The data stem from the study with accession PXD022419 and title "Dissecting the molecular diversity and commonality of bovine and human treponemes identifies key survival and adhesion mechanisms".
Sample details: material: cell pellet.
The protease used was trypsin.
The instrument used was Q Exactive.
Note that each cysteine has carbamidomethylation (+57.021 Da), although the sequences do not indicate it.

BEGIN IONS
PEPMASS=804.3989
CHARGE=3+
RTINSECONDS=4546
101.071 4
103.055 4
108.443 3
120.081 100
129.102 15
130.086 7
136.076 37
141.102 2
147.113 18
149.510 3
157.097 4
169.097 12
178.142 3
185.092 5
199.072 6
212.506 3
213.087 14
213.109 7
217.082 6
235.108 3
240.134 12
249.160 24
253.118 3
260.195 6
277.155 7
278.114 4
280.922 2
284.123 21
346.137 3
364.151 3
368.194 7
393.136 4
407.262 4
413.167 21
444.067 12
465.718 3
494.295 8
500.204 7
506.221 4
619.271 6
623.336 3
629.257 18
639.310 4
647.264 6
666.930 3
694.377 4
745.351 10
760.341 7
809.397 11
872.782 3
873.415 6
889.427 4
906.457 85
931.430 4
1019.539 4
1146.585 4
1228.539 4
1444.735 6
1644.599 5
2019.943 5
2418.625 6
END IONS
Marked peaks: 147.11 y_1 +K, 260.20 y_2 +I, 407.26 y_3 +F, 494.30 y_4 +S, 623.34 y_5 +E, 694.38 y_6 +A, 809.40 y_7 +D, 906.46 y_8 +P, 1019.54 y_9 +L, 277.16 b_2 +LY, 506.22 b_4 +ND, 745.35 b_7 +PAA, 873.42 b_8 +Q, 129.10 y_1-H2O, 130.09 y_1-NH3, 889.43 y_8-NH3, 1228.54 b_12-NH3, 249.16 a_2, 141.10 int PA-CO, 157.10 int GV, 169.10 int PA, 185.09 int DP-CO, 199.07 int DT-H2O, 213.09 int DP, 217.08 int DT, 235.11 int SF, 240.13 int PAA, 278.11 int YN, 284.12 int DPA, 346.14 int DTF-H2O, 364.15 int DTF, 368.19 int PAAQ, 413.17 int PDAE, 647.26 int PDAESF, 101.07 imm. Q, 120.08 imm. F, 136.08 imm. Y
Peptide call: LYNDPAAQGVDTFLPDAESFIK 0.99
Elemental formula: C110H163N25O36; Error: +2.3 ppm; Matched intensity: 80%; Bond coverage: 13 of 21; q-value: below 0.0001; Protein: NAD nucleotidase (nadN, A0AAE6ISJ6); Protein positions: 552-573; Precursor neutral mass: 2410.175 Da; Order not shown by the fragments: L1-Y2, N3-D4, P5-A7, G9-F13